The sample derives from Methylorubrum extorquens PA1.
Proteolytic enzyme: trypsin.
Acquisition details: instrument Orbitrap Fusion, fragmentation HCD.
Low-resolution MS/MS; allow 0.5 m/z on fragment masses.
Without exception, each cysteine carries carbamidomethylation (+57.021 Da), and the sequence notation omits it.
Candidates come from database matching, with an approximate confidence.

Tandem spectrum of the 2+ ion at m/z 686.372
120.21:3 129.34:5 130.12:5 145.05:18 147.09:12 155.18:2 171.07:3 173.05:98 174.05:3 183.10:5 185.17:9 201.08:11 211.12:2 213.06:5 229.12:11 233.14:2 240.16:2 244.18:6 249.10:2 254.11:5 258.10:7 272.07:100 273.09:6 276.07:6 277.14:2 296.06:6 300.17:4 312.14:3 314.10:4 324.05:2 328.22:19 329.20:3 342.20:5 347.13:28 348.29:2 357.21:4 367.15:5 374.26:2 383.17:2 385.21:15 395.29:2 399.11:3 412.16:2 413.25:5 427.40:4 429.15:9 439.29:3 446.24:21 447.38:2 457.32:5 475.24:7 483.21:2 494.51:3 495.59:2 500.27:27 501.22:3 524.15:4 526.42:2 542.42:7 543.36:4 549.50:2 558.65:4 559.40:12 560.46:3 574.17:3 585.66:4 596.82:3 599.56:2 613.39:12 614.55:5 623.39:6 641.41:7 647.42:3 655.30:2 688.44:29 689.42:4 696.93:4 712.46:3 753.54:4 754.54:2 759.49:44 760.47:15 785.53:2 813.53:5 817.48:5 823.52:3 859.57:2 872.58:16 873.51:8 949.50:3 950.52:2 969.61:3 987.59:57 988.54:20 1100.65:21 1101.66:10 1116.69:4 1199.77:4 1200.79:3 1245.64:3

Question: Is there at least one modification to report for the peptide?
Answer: Yes. Mods: carbamylation on the N-terminus.

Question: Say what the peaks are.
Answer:
ion	m/z
y1 +K	147.09
y3 +AE	347.13
y4 +V	446.24
y5 +I	559.40
y6 +E	688.44
y7 +A	759.49
y8 +L	872.58
y9 +D	987.59
y10 +I	1100.65
y11 +V	1199.77
b1 +[Carbamyl]-E	173.05
b2 +V	272.07
b3 +I	385.21
b4 +D	500.27
b5 +L	613.39
b7 +AE	813.53
y1-NH3	130.12
y9-H2O	969.61
b2-H2O	254.11
b3-H2O	367.15
a1	145.05
a2	244.18
a3	357.21
y4+i	447.38
b4+i	501.22
y5+i	560.46
b5+i	614.55
y6+i	689.42
y7+i	760.47
y8+i	873.51
y9+i	988.54
y10+i	1101.66
y11+i	1200.79

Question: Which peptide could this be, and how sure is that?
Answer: [Carbamyl]-EVIDLAEIVAEK
Confidence in the match: fairly high, 90%

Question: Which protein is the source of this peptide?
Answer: Methenyltetrahydrofolate cyclohydrolase (BK022_03810, A0A1S1P9A3), residues 127 to 138; number of other genes with the same peptide: 2.

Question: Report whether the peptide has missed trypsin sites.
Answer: Zero missed sites.